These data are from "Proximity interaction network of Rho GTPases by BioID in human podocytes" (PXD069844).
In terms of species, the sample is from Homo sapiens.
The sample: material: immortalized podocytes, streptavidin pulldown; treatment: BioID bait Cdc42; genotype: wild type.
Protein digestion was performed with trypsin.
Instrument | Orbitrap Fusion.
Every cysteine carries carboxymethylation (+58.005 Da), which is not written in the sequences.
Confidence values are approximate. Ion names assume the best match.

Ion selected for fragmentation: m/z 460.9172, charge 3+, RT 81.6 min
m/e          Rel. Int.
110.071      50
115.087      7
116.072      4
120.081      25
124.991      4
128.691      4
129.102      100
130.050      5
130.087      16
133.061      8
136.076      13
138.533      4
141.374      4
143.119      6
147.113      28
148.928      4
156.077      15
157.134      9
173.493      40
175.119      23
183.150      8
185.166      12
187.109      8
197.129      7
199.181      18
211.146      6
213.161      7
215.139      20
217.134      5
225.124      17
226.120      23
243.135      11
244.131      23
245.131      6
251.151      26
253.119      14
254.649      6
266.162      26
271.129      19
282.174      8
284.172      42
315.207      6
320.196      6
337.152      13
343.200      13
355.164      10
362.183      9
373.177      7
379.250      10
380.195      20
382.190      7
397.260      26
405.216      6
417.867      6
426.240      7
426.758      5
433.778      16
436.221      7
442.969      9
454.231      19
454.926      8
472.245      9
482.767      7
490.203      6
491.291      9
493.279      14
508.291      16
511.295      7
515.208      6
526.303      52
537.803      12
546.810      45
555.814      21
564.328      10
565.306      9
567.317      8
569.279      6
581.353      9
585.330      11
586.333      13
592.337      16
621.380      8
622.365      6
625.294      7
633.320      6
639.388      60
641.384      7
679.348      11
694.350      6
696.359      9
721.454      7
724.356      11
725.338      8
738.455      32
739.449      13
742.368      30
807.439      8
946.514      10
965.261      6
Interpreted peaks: [(110.07, "imm(H)"), (129.10, "y1-H2O"), (130.05, "a1"), (130.09, "y1-NH3"), (147.11, "y1"), (243.14, "a2"), (253.12, "b2-H2O"), (254.65, "y4-H2O^2+"), (266.16, "y2-H2O"), (271.13, "b2"), (284.17, "y2"), (320.20, "y5^2+"), (343.20, "int DKV"), (362.18, "int ELH-H2O"), (379.25, "y3-H2O"), (380.20, "int ELH"), (397.26, "y3"), (433.78, "y7^2+"), (472.25, "int EDKV"), (491.29, "y8^2+"), (493.28, "int IELH"), (508.29, "y4-H2O"), (515.21, "b4"), (526.30, "y4"), (546.81, "y9-H2O^2+"), (555.81, "y9^2+"), (621.38, "y5-H2O"), (622.37, "y5-NH3"), (625.29, "b5-H2O"), (639.39, "y5"), (724.36, "b6-H2O"), (725.34, "b6-NH3"), (738.46, "y6"), (742.37, "b6")]
Possible sequences:
#1 (fo)-ELEDKVIELHK	fairly confident, 85%
#2 anything else	doubtful, 15%
Modified residues: formylation on the N-terminus
Elemental formula: C61H101N15O21
Theoretical neutral mass: 1379.7296 Da
Mass error: +0.1 ppm
Bond coverage: 9 of 10
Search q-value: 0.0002
Protein match: Band 4.1-like protein 3 (EPB41L3, Q9Y2J2)
Protein positions: 262-272
Neutral mass: 1379.730 Da
Stretches of unproven order: E1-L2